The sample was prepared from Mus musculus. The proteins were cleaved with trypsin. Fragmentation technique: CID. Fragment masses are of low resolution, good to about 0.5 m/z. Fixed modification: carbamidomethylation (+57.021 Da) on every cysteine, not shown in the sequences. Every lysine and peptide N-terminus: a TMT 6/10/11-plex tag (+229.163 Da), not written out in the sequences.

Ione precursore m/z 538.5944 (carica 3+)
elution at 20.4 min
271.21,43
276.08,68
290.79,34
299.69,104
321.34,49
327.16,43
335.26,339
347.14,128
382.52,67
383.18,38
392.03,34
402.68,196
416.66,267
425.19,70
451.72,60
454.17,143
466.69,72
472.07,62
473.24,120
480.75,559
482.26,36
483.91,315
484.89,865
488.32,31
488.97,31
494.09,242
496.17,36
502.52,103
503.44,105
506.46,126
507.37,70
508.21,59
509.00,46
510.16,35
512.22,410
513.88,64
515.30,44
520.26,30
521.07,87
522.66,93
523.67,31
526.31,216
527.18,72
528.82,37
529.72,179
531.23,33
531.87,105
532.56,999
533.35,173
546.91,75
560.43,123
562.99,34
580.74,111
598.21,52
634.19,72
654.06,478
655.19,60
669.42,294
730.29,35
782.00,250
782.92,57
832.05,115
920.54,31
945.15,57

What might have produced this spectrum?
#1 SHSGAYQCFATR 99%

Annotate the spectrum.
y2 = 276.08, b4 2+ = 299.69, b5 2+ = 335.26, y3 = 347.14, b6 2+ = 416.66, b2 = 454.17, y7 2+ = 473.24, b7 2+ = 480.75, y4 = 494.09, precursor-H2O 3+ = 532.56, b8 2+ = 560.43, y10 2+ = 580.74, b4 = 598.21, b9 2+ = 634.19, y5 = 654.06, y5 isotope = 655.19, b5 or b10 2+ = 669.42, y6 = 782.00, y6 isotope = 782.92, y7 = 945.15

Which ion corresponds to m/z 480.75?
Assignment for m/z 480.75: b7 2+, i.e. the first 7 residues (SHSGAYQ), charge 2+.

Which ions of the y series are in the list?
y2, y3, y4, y5, y6, y7 and y10.